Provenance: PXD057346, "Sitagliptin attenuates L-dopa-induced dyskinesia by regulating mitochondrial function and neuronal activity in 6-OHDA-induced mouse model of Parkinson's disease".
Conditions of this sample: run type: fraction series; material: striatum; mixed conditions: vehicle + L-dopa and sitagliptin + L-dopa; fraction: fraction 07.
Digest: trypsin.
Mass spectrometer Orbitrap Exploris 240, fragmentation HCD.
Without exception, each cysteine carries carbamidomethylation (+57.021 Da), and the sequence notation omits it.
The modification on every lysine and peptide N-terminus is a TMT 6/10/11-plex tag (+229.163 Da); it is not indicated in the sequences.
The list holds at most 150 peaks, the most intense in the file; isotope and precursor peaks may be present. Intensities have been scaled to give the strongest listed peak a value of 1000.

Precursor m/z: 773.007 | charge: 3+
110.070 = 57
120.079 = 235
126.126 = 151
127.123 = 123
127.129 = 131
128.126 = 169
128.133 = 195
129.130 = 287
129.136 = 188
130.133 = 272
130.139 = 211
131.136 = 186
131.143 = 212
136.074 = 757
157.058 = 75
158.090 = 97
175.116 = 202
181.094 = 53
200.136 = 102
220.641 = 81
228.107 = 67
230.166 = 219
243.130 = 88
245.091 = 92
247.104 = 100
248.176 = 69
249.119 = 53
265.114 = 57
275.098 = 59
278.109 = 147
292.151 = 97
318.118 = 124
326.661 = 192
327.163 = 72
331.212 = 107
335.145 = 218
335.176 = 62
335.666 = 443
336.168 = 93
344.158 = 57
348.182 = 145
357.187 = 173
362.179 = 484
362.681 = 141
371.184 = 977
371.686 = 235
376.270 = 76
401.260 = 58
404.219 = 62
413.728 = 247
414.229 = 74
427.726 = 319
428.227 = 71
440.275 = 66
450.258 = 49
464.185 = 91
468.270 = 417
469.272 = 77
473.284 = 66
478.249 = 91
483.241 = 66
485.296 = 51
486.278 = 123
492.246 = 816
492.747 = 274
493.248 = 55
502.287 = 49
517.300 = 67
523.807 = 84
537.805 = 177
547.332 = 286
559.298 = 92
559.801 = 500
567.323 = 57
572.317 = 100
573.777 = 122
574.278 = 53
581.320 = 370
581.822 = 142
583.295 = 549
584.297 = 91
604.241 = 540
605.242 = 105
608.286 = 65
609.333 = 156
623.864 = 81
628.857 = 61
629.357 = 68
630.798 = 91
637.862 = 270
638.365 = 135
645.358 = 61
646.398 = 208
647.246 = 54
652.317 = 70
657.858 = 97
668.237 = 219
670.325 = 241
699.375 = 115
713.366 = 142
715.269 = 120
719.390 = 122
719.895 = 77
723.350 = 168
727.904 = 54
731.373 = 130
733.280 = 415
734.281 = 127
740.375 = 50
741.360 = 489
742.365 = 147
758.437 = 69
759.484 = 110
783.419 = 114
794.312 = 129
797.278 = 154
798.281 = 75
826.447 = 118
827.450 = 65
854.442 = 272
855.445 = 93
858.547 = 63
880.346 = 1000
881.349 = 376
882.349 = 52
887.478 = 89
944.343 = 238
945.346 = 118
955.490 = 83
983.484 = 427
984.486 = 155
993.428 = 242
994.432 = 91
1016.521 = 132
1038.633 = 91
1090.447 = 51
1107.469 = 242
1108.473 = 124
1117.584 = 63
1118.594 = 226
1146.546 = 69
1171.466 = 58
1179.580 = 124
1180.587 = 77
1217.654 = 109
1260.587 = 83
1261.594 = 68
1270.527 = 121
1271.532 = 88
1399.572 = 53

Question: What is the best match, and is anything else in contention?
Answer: THN(+0.98)SALEYNIFEGM(+15.99)ECR
Confidence in the match: 0.99
Also possible: none

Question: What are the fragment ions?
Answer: {"175.116": "y1", "335.145": "y2", "464.185": "y3", "668.237": "y5", "797.278": "y6", "944.343": "y7", "1171.466": "y9", "331.212": "b1", "468.270": "b2", "583.295": "b3", "292.151": "b3++", "670.325": "b4", "335.666": "b4++", "741.360": "b5", "371.184": "b5++", "854.442": "b6", "427.726": "b6++", "983.484": "b7", "492.246": "b7++", "1146.546": "b8", "573.777": "b8++", "1260.587": "b9", "630.798": "b9++", "158.090": "y1-NH3", "318.118": "y2-NH3", "604.241": "y5-CH4SO", "733.280": "y6-CH4SO", "880.346": "y7-CH4SO", "993.428": "y8-CH4SO", "1107.469": "y9-CH4SO", "1270.527": "y10-CH4SO", "1399.572": "y11-CH4SO", "450.258": "b2-H2O", "652.317": "b4-H2O", "326.661": "b4-H2O++", "723.350": "b5-H2O", "362.179": "b5-H2O++", "483.241": "b7-H2O++", "440.275": "a2", "713.366": "a5", "826.447": "a6", "955.490": "a7", "243.130": "internal LE", "278.109": "internal YN", "110.070": "immonium H", "120.079": "immonium F", "136.074": "immonium Y", "230.166": "intact tag", "126.126": "reporter ion", "127.123": "reporter ion", "127.129": "reporter ion", "128.126": "reporter ion", "128.133": "reporter ion", "129.130": "reporter ion", "129.136": "reporter ion", "130.133": "reporter ion", "130.139": "reporter ion", "131.136": "reporter ion", "131.143": "reporter ion", "327.163": "b4-H2O++ iso1", "336.168": "b4++ iso1", "362.681": "b5-H2O++ iso1", "371.686": "b5++ iso1", "428.227": "b6++ iso1", "469.272": "b2 iso1", "492.747": "b7++ iso1", "493.248": "b7++ iso2", "574.278": "b8++ iso1", "584.297": "b3 iso1", "605.242": "y5-CH4SO iso1", "734.281": "y6-CH4SO iso1", "742.365": "b5 iso1", "798.281": "y6 iso1", "827.450": "a6 iso1", "855.445": "b6 iso1", "881.349": "y7-CH4SO iso1", "882.349": "y7-CH4SO iso2", "945.346": "y7 iso1", "984.486": "b7 iso1", "994.432": "y8-CH4SO iso1", "1108.473": "y9-CH4SO iso1", "1261.594": "b9 iso1", "1271.532": "y10-CH4SO iso1"}

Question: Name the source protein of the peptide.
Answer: Dihydropyrimidinase-related protein 2 (Dpysl2, O08553), residues 424 to 440.

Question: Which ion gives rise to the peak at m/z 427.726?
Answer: The ion observed at m/z 427.726 is b6++. It represents the first 6 residues (THNSAL), charge 2+.

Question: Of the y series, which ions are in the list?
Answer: y1, y2, y3, y5, y6, y7 and y9.

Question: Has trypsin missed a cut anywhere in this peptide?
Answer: No, none.